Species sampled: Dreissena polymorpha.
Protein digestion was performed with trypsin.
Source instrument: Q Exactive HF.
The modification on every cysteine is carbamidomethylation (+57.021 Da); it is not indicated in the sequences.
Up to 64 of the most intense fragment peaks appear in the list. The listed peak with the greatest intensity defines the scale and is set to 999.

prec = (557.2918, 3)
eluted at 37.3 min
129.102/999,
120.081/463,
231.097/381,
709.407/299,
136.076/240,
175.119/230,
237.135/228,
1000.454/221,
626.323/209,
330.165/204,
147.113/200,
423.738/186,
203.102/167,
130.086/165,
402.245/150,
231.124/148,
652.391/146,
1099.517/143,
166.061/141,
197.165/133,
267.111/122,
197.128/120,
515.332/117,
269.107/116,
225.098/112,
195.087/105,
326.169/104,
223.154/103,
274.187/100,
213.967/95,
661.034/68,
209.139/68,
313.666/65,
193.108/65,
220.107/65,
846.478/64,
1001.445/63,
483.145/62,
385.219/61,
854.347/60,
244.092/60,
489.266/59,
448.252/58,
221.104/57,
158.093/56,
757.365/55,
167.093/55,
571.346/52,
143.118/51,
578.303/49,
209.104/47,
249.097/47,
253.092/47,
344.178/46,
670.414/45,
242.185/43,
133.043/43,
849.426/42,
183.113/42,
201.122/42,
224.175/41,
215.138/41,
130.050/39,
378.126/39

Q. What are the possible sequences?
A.
1. KLTEVVNEMHENVK (confident, 99%)

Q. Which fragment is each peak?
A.
mz,ion
129.10,y1-H2O
130.09,y1-NH3
147.11,y1
224.18,b2-H2O
242.19,b2
313.67,y5²⁺
448.25,b8-H2O²⁺
489.27,y4
571.35,b5
626.32,y5
652.39,b6-H2O
670.41,b6
757.37,y6
1000.45,y8
1099.52,y9